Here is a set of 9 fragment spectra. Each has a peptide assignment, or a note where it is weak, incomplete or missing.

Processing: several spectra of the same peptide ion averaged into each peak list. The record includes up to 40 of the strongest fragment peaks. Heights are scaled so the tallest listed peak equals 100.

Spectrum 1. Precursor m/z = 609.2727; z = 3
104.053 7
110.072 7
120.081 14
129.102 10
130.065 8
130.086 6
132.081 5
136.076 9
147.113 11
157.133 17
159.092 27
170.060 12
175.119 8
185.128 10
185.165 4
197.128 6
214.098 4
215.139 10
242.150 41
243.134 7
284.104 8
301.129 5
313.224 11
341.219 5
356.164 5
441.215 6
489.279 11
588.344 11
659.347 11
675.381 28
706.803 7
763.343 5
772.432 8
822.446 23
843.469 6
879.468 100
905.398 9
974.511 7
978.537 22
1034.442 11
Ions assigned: 147.113 [y(1) +K] | 441.215 [y(3) +YM] | 706.803 [y(11)++] | 763.343 [y(12)++ +L] | 301.129 [b(2) +WN] | 129.102 [y(1)-H2O] | 130.086 [y(1)-NH3] | 284.104 [b(2)-NH3] | 104.053 [imm(M)] | 110.072 [imm(H)] | 136.076 [imm(Y)] | 159.092 [imm(W)]
Top hit: WNLGWM[+15.9949]HDTLDYMK - more likely than not; WNLGW[+15.9949]MHDTLDYMK - less likely
Protein's organism: Escherichia coli

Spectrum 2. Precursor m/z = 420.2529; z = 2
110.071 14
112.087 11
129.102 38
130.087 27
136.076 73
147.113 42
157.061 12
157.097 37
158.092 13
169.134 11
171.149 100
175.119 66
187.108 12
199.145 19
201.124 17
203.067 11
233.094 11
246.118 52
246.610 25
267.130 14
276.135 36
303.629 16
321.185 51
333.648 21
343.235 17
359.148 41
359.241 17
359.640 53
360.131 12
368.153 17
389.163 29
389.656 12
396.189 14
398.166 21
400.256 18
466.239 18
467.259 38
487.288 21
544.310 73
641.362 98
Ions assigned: 147.113 [y(1) +K] | 343.235 [y(3) +PV] | 400.256 [y(4) +G] | 487.288 [y(5) +S] | 544.310 [y(6) +G] | 641.362 [y(7) +P] | 321.185 [y(7)++] | 199.145 [b(2) +VV] | 129.102 [y(1)-H2O] | 130.087 [y(1)-NH3] | 171.149 [a(2)] | 396.189 [internal PGSGP]
Top hit: VVPGSGPVK - almost certain
Protein's organism: Escherichia coli

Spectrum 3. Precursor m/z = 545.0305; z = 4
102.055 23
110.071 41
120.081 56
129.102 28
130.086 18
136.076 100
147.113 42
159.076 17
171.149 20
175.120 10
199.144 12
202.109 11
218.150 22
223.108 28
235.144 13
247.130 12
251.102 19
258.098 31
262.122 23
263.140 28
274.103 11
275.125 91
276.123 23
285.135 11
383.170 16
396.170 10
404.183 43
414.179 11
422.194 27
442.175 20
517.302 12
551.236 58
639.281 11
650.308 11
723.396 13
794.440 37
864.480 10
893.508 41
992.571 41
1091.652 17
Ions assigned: 147.113 [y(1) +K] | 218.150 [y(2) +A] | 723.396 [y(7)] | 794.440 [y(8) +A] | 893.508 [y(9) +V] | 992.571 [y(10) +V] | 1091.652 [y(11) +V] | 275.125 [b(2) +HH] | 422.194 [b(3) +F] | 551.236 [b(4) +E] | 276.123 [b(4)++] | 650.308 [b(5) +V] | 383.170 [b(6)++ +D] | 129.102 [y(1)-H2O] | 130.086 [y(1)-NH3] | 404.183 [b(3)-H2O] | 247.130 [a(2)] | 159.076 [internal AS] | 171.149 [internal VV-CO] | 199.144 [internal VV] | 223.108 [internal SY-CO] | 235.144 [internal YV-CO] | 251.102 [internal SY] | 263.140 [internal YV] | 274.103 [internal DAS] | 285.135 [internal HF] | 396.170 [internal HFE-H2O] | 414.179 [internal HFE] | 102.055 [imm(E)] | 110.071 [imm(H)] | 120.081 [imm(F)] | 136.076 [imm(Y)]
Top hit: HHFEVDASYVVVAALGELAK + a sodium ion in place of a proton (+21.982 Da) (site open) - almost certain
Protein's organism: Escherichia coli

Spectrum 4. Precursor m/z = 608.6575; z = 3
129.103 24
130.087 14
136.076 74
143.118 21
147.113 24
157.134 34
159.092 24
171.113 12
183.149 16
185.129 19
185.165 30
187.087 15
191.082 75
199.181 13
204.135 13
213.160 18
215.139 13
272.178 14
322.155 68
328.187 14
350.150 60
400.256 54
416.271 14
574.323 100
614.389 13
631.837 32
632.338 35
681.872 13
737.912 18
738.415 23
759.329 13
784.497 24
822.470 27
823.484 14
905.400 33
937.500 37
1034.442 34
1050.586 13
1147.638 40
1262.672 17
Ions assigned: 147.113 [y(1) +K] | 204.135 [y(3)++ +FI] | 822.470 [y(7)] | 937.500 [y(8) +D] | 1050.586 [y(9) +L] | 1147.638 [y(10) +P] | 574.323 [y(10)++] | 1262.672 [y(11) +D] | 631.837 [y(11)++] | 737.912 [y(13)++ +LV] | 350.150 [b(2) +YW] | 129.103 [y(1)-H2O] | 130.087 [y(1)-NH3] | 322.155 [a(2)] | 185.165 [internal LV-CO] | 213.160 [internal LV] | 328.187 [internal LVD] | 136.076 [imm(Y)] | 159.092 [imm(W)] | 632.338 [y(11)++ isotope] | 738.415 [y(13)++ isotope] | 823.484 [y(7) isotope]
Top hit: YWLVDPLDGTKEFIK - almost certain
Protein's organism: Escherichia coli

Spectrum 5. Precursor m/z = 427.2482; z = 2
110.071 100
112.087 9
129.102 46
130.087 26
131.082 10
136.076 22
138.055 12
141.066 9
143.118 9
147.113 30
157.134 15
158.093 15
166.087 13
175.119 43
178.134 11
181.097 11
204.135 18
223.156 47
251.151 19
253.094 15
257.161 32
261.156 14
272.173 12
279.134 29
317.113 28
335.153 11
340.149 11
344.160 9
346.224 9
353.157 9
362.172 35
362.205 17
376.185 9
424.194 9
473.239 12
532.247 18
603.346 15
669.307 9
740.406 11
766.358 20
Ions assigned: 147.113 [y(1) +K] | 204.135 [y(2) +G] | 261.156 [y(3) +G] | 362.205 [y(4) +T] | 603.346 [y(6) +LQ] | 251.151 [b(2) +HI] | 129.102 [y(1)-H2O] | 130.087 [y(1)-NH3] | 473.239 [y(5)-NH3] | 346.224 [b(3)-H2O] | 223.156 [a(2)] | 344.160 [internal QTGG] | 110.071 [imm(H)]
Top hit: HILQTGGK - almost certain
Protein's organism: Escherichia coli

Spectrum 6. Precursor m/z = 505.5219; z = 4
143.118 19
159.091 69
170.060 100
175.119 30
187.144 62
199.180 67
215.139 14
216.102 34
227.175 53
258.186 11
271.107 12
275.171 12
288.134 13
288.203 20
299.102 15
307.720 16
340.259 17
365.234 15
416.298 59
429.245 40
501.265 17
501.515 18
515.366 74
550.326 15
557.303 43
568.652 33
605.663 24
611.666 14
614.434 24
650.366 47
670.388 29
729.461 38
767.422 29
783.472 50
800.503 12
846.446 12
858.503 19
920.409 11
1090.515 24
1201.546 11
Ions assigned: 175.119 [y(1) +R] | 288.203 [y(2) +L] | 416.298 [y(3) +K] | 515.366 [y(4) +V] | 258.186 [y(4)++] | 614.434 [y(5) +V] | 307.720 [y(5)++] | 729.461 [y(6) +D] | 365.234 [y(6)++] | 858.503 [y(7) +E] | 767.422 [y(13)++] | 568.652 [y(15)+++ +GI] | 611.666 [y(16)+++ +E] | 288.134 [a(2)] | 501.265 [prec-NH3++++] | 187.144 [internal IT-CO] | 215.139 [internal IT] | 159.091 [imm(W)] | 501.515 [prec-NH3++++ isotope]
Top hit: WEGITRPYSAEDVVKLR - almost certain
Protein's organism: Escherichia coli

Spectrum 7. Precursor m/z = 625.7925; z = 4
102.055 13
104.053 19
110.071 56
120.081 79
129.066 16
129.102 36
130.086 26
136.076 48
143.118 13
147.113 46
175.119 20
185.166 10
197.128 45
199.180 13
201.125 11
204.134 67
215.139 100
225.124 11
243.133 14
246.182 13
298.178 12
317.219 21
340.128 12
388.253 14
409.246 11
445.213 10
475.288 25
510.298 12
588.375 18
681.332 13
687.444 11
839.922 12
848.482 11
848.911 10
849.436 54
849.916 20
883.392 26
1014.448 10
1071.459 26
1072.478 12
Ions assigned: 147.113 [y(1) +K] | 204.134 [y(2) +G] | 317.219 [y(3) +I] | 388.253 [y(4) +A] | 475.288 [y(5) +S] | 588.375 [y(6) +L] | 687.444 [y(7) +V] | 243.133 [b(2) +EI] | 129.102 [y(1)-H2O] | 130.086 [y(1)-NH3] | 225.124 [b(2)-H2O] | 445.213 [b(4)-H2O] | 681.332 [b(6)-H2O] | 883.392 [b(8)-H2O] | 102.055 [a(1)] | 215.139 [a(2)] | 201.125 [internal LS] | 340.128 [internal HSD] | 104.053 [imm(M)] | 110.071 [imm(H)] | 120.081 [imm(F)] | 136.076 [imm(Y)]
Top hit: EIGYVHSDM[+15.9949]GFDANSCAVLSAIGK - highly likely
Protein's organism: Escherichia coli

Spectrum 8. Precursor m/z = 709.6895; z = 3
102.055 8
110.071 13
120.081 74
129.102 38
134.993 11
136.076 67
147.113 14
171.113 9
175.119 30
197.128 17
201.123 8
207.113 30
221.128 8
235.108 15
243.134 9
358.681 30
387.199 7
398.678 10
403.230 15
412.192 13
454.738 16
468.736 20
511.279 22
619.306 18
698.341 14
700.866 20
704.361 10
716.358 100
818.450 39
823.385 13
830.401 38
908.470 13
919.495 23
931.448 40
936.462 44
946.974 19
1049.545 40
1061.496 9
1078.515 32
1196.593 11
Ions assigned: 175.119 [y(1) +R] | 403.230 [y(3) +VE] | 619.306 [y(5) +TD] | 716.358 [y(6) +P] | 358.681 [y(6)++] | 830.401 [y(7) +N] | 931.448 [y(8) +T] | 1078.515 [y(9) +F] | 946.974 [y(16)++] | 235.108 [b(2) +YA] | 823.385 [b(7)] | 412.192 [b(7)++] | 936.462 [b(8) +L] | 468.736 [b(8)++] | 1049.545 [b(9) +L] | 698.341 [y(6)-H2O] | 1061.496 [y(9)-NH3] | 207.113 [a(2)] | 908.470 [a(8)] | 102.055 [imm(E)] | 120.081 [imm(F)] | 136.076 [imm(Y)]
Top hit: YAGERVM[+15.9949]LLFTNPTDVER - almost certain
Protein's organism: Escherichia coli

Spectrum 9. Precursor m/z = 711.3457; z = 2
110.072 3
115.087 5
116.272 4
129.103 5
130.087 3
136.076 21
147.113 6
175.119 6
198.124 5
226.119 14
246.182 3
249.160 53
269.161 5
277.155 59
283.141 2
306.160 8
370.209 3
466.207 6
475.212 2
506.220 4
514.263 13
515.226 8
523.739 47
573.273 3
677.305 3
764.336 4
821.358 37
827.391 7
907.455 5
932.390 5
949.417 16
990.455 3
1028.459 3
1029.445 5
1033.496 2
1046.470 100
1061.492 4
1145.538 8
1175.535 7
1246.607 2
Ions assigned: 175.119 [y(1) +R] | 306.160 [y(2) +M] | 677.305 [y(5) +NQE] | 764.336 [y(6) +S] | 821.358 [y(7) +G] | 949.417 [y(8) +Q] | 475.212 [y(8)++] | 1046.470 [y(9) +P] | 523.739 [y(9)++] | 1145.538 [y(10) +V] | 573.273 [y(10)++] | 277.155 [b(2) +YL] | 932.390 [y(8)-NH3] | 466.207 [y(8)-H2O++] | 1028.459 [y(9)-H2O] | 1029.445 [y(9)-NH3] | 515.226 [y(9)-NH3++] | 249.160 [a(2)] | 198.124 [internal PQ-CO] | 226.119 [internal PQ] | 283.141 [internal PQG] | 136.076 [imm(Y)]
Top hit: YLVPQGSNQEMR - almost certain

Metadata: Organism of origin: Escherichia coli. Fragmented using HCD.